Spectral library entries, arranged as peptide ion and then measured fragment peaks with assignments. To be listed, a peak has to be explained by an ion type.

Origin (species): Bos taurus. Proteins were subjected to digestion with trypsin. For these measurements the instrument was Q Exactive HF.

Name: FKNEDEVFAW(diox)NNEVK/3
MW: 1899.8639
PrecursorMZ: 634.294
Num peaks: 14
147.113 392 y1
246.181 141 y2
488.164 171 internal NEDE
511.729 158 y8-NH3++
520.240 999 y8++
585.288 150 y5-H2O
603.309 232 y5
763.325 428 b6
804.351 156 y6-NH3
821.376 454 y6
862.391 469 b7
892.412 814 y7
1039.476 925 y8
1121.536 148 y9-NH3
Confidence: very likely

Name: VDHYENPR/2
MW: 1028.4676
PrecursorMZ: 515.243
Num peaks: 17
72.081 225 imm. V
87.056 110 imm. N
110.072 529 imm. H
187.107 76 a2
253.094 155 internal DH
255.145 106 y2-NH3
272.171 118 y2
301.129 69 internal HY
334.151 83 b3-H2O
352.162 237 b3
386.213 146 y3
408.193 999 y6++
456.701 113 y7-H2O++
465.706 388 y7++
506.233 257 precursor-H2O++
678.319 603 y5
815.372 84 y6
Confidence: near certain